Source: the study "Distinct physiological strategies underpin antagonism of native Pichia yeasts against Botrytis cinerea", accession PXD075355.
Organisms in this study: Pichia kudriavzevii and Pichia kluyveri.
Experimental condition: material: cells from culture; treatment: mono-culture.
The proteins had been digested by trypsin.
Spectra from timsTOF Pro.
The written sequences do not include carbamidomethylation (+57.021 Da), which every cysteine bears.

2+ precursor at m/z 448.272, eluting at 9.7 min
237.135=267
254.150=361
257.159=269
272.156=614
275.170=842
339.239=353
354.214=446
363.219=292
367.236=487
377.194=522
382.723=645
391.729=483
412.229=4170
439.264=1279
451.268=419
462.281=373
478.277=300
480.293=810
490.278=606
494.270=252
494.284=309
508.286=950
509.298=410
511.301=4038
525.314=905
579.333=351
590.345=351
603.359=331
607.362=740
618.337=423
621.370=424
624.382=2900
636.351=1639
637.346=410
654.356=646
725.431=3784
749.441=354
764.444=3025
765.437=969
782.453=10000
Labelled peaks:
y2: 275.170
y3: 412.229
y4: 511.301
y5: 624.382
y6: 725.431
y6(2+): 363.219
y7: 782.453
y7(2+): 391.729
b3: 272.156
b6: 621.370
y2-18: 257.159
y4-17: 494.270
y5-17: 607.362
y6-18(2+): 354.214
y7-18: 764.444
y7-18(2+): 382.723
b3-18: 254.150
b4-18: 367.236
b6-18: 603.359
p-18(2+): 439.264
VH internal: 237.135
TLVH internal: 451.268
LVHQ internal: 478.277
Peptide matches: {"LGTLVHQK": "99%"}
Modifications: none
Intensity explained: 78%
Bonds covered: 6 of 7
Measured neutral mass: 894.529 Da